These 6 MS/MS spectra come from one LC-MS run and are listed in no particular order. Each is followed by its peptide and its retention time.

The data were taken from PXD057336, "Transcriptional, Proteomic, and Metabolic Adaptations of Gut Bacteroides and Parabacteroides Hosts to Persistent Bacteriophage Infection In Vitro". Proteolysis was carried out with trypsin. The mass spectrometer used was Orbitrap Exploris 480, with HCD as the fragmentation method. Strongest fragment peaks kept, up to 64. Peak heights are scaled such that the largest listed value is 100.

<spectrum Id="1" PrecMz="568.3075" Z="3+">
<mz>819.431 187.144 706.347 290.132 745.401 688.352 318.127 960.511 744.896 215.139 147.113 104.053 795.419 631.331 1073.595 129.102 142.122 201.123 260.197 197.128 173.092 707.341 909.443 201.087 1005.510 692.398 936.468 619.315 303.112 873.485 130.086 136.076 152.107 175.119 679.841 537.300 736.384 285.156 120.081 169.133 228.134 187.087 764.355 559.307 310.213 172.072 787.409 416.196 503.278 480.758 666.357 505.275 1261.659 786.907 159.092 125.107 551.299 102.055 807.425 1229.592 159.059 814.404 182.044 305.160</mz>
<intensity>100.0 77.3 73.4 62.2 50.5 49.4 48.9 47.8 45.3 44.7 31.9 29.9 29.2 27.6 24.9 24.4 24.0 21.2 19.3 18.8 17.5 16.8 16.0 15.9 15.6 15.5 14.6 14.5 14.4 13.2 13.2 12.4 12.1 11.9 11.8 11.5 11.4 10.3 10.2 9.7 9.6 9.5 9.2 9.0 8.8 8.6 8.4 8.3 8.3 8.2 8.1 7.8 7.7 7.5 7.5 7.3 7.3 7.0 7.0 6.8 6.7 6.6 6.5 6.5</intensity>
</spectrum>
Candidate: LTLNGMISQNKNEIK - very high
Interpreted peaks: imm(E) (102.055), imm(M) (104.053), y1-H2O (129.102), y1-NH3 (130.086), y1 (147.113), internal-NG (172.072), a2 (187.144), b2-H2O (197.128), internal-IS (201.123), b2 (215.139), internal-LN (228.134), y2 (260.197), internal-LNG (285.156), internal-NGM (303.112), b3-H2O (310.213), internal-LNGM (416.196), y8++ (480.758), y4 (503.278), y9++ (537.300), y11++ (631.331), y12-NH3++ (679.841), y12++ (688.352), y13-NH3++ (736.384), y13++ (744.896), y13++ 13C (745.401), y14-NH3++ (786.907), y14-NH3++ 13C (787.409), y14++ (795.419), y7 (873.485), y8 (960.511), y9 (1073.595), y11 (1261.659)
Probably co-isolated: MWLSNSSVGR/2 at m/z 568.78, with y1 (175.119), b2 (318.127), y5 (505.275), y6 (619.315), y7 (706.347), y8 (819.431), y9 (1005.510)
RT: 57.3 min

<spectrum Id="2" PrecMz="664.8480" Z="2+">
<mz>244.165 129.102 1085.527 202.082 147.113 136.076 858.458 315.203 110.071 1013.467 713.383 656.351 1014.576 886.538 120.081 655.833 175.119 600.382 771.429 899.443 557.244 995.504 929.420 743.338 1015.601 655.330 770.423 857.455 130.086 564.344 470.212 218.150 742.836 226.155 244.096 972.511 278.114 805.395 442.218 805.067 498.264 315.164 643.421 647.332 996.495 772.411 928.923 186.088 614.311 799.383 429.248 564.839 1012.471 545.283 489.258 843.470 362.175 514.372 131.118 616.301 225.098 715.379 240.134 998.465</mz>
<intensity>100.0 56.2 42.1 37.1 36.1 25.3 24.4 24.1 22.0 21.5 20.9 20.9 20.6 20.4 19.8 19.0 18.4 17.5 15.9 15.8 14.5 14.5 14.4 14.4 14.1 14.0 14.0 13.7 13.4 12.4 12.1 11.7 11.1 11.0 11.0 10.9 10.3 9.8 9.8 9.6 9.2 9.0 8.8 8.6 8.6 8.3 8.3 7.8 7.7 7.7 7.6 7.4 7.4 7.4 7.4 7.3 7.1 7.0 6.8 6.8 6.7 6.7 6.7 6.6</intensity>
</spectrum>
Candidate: AGDIEKVWADPK - very high
Interpreted peaks: y1-H2O (129.102), y1-NH3 (130.086), y1 (147.113), y2-H2O (226.155), b3 (244.096), y2 (244.165), b6 (614.311), y5 (616.301), parent-H2O++ (655.833), b7 (713.383), y6 (715.379), y7 (843.470), y8 (972.511), b10 (1085.527)
RT: 52.8 min

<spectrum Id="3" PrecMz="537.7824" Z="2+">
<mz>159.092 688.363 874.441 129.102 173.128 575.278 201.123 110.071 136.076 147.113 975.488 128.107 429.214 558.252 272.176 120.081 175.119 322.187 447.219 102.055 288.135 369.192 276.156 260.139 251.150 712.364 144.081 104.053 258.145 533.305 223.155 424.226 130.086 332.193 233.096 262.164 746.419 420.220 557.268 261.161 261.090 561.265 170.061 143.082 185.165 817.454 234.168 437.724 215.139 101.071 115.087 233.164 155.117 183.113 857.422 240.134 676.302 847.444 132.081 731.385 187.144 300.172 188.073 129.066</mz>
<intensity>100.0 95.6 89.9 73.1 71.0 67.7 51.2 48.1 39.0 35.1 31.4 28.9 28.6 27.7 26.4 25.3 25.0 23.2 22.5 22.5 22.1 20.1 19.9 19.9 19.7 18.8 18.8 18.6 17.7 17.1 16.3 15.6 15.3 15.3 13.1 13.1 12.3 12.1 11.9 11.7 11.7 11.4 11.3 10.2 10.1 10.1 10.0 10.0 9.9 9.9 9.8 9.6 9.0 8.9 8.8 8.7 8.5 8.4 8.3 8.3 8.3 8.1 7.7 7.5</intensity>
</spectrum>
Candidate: VTWIQDNAK - very high
Interpreted peaks: imm(Q) (101.071), y1-H2O (129.102), y1-NH3 (130.086), y1 (147.113), imm(W) (159.092), a2 (173.128), b2-H2O (183.113), b2 (201.123), internal-TW-CO (260.139), internal-WI-CO (272.176), internal-TW (288.135), internal-WI (300.172), y3 (332.193), b3-H2O (369.192), y4-H2O (429.214), y7++ (437.724), y4 (447.219), y5-H2O (557.268), y5-NH3 (558.252), y5 (575.278), y6 (688.363), b7 (857.422), y7 (874.441), y8 (975.488)
RT: 50.5 min

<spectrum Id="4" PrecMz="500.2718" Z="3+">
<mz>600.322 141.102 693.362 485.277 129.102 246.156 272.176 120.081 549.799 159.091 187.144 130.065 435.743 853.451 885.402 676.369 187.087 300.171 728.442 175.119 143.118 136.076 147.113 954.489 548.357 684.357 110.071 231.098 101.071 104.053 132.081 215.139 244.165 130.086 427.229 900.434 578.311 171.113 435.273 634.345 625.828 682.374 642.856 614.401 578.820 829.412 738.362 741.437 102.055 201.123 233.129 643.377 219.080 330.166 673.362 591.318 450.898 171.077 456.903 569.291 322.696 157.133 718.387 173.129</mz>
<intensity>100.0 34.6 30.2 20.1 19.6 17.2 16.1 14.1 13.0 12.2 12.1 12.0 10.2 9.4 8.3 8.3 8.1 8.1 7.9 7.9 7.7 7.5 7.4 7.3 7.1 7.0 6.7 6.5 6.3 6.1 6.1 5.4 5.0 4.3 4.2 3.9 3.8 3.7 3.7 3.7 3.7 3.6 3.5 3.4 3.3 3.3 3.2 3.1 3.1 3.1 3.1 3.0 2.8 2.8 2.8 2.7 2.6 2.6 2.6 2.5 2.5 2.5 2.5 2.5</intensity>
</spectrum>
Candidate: LWTEVPERLEAR - very high
Interpreted peaks: imm(E) (102.055), imm(W) (159.091), y1 (175.119), internal-TE (231.098), y2 (246.156), a2 (272.176), b2 (300.171), y5++ (322.696), internal-TEV (330.166), y7-NH3++ (427.229), y7++ (435.743), y8++ (485.277), y9++ (549.799), y10-H2O++ (591.318), y10++ (600.322), y11-H2O++ (684.357), y11++ (693.362), y7-NH3 (853.451)
RT: 63.1 min

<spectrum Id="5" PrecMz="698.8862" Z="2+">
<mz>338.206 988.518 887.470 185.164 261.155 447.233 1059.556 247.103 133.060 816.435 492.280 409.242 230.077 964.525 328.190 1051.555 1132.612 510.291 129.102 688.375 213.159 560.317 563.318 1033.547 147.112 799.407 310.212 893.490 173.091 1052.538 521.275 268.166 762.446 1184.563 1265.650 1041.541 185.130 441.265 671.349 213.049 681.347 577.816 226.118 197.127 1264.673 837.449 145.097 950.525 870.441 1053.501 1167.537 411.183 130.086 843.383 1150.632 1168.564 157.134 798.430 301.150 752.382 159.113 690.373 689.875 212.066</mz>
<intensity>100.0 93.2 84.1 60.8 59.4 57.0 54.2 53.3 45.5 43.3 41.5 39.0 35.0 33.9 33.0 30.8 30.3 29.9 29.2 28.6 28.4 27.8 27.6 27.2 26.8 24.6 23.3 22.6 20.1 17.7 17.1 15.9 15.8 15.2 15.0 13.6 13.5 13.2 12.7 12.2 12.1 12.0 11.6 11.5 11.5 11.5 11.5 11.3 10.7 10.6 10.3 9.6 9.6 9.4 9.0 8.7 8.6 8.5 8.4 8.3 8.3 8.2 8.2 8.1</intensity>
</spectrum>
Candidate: (pyro)-QIIATAQQLWNK - very high
Interpreted peaks: y1-H2O (129.102), y1-NH3 (130.086), internal-AT-CO (145.097), y1 (147.112), internal-AT (173.091), a2 (197.127), y2 (261.155), internal-TAQ (301.150), a3 (310.212), b3 (338.206), b4 (409.242), y3 (447.233), b5-H2O (492.280), b5 (510.291), y9-H2O++ (521.275), y4 (560.317), b6-H2O (563.318), y10-H2O++ (577.816), y5-NH3 (671.349), y5 (688.375), parent-H2O++ (689.875), parent-NH3++ (690.373), y6-NH3 (799.407), y6 (816.435), b8 (837.449), y7-NH3 (870.441), y7 (887.470), b9 (950.525), y8 (988.518), y9-H2O (1041.541), y9 (1059.556)
Probably co-isolated: VLDLIAHMASVNN/2 at m/z 698.87, with y1 (133.060), b2 (213.159), y2 (247.103), b7 (762.446), b8 (893.490), b9 (964.525), b10 (1051.555), b11 (1150.632), y11 (1184.563), b12 (1264.673)
RT: 103.9 min

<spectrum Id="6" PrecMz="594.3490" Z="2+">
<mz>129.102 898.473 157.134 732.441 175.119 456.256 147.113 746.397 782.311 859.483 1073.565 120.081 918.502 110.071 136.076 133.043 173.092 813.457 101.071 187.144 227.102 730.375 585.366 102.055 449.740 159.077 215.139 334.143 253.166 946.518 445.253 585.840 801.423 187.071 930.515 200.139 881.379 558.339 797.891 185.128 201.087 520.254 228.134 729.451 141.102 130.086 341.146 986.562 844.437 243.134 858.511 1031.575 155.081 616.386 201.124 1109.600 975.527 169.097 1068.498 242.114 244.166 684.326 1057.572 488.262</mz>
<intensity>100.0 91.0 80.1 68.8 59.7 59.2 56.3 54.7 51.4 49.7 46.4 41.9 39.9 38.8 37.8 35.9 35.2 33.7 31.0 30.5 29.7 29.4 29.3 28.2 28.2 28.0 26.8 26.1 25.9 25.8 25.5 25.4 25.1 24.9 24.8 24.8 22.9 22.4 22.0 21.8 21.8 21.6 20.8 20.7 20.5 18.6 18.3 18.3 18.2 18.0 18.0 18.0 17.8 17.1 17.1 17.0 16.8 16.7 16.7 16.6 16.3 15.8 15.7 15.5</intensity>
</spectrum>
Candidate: IRADFPILSR - very high
Interpreted peaks: imm(F) (120.081), y1 (175.119), b2-NH3 (253.166), b4 (456.256), y5 (585.366), parent-NH3++ (585.840), y6 (732.441), b7 (813.457), y8 (918.502), y9-NH3 (1057.572)
Probably co-isolated: HLGPDM(ox)DVPAGDIGVGGR/3 at m/z 593.62, with y5 (445.253), b5 (520.254), y6 (558.339), b7 (782.311), y9 (801.423), b8 (881.379), y10 (898.473)
RT: 65.7 min